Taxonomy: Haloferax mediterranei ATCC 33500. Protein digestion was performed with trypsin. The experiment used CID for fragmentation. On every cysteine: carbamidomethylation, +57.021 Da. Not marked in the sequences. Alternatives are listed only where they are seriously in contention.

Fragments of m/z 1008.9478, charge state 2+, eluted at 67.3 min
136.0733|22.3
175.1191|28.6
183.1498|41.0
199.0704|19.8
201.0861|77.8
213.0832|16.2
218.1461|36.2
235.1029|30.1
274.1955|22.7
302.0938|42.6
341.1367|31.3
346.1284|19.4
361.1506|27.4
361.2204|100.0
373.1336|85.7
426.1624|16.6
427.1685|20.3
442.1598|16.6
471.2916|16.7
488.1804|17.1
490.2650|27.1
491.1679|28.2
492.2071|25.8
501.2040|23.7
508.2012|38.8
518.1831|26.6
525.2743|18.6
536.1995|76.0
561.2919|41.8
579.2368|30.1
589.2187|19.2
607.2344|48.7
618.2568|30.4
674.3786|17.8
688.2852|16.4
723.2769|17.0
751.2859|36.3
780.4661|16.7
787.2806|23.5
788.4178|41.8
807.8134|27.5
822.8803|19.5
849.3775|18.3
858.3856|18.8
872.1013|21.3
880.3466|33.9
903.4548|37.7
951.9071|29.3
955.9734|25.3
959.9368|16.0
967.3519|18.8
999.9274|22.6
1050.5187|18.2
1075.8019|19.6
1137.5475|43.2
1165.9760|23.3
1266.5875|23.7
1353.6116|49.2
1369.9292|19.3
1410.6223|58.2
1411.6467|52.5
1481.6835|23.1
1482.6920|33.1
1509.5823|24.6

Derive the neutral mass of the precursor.
In daltons, 2015.881, from (m/z − 1.00728) × 2.

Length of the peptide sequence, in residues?
19 residues long.

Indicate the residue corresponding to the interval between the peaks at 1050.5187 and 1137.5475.
A residue mass of 87.0320, that of serine (S), matches the observed gap of 87.0288.

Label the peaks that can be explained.
175.1191 [y(1)] | 361.2204 [y(3)] | 490.2650 [y(4)] | 561.2919 [y(5)] | 674.3786 [y(6)] | 788.4178 [y(7)] | 903.4548 [y(8)] | 1050.5187 [y(9)] | 1137.5475 [y(10)] | 1266.5875 [y(11)] | 1353.6116 [y(12)] | 1410.6223 [y(13)] | 1481.6835 [y(14)] | 822.8803 [y(15)²⁺] | 858.3856 [y(16)²⁺] | 302.0938 [b(3)] | 373.1336 [b(4)] | 536.1995 [b(5)] | 607.2344 [b(6)] | 751.2859 [b(8)] | 880.3466 [b(9)] | 967.3519 [b(10)] | 849.3775 [y(16)-H2O²⁺] | 518.1831 [b(5)-H2O] | 589.2187 [b(6)-H2O] | 508.2012 [a(5)] | 579.2368 [a(6)] | 999.9274 [parent-H2O²⁺] | 201.0861 [internal EA] | 136.0733 [immonium Y] | 1482.6920 [y(14) iso1]

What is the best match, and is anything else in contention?
GDEAYAGSESFDNLAESVR, 99%

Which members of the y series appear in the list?
y1, y3, y4, y5, y6, y7, y8, y9, y10, y11, y12, y13, y14, y15 and y16.

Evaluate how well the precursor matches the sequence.
Calc. m/z 1008.9427, error +5.1 ppm.

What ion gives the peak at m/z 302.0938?
For m/z 302.0938, the assignment is b(3): the first 3 residues (GDE), charge 1+.